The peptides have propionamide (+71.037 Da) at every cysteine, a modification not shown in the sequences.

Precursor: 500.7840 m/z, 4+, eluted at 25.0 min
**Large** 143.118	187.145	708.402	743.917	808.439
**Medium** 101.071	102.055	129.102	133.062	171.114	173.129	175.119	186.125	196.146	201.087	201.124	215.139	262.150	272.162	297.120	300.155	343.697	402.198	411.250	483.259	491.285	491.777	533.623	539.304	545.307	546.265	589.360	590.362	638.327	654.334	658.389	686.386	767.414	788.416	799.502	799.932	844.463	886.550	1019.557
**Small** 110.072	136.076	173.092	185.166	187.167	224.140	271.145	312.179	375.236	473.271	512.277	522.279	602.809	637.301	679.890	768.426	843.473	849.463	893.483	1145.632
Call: unassigned

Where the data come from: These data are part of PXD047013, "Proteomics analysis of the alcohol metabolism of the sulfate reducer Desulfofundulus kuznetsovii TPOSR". The sample derives from Desulfofundulus sp. TPOSR. The sample: strain: TPOSR (DSM 110707); genome: GCF_011393055.1; material: cells; treatment: lactate (20 mM) as electron donor; time: mid-exponential phase. Protease: trypsin. The instrument was Orbitrap Exploris 480, and the fragmentation method was HCD.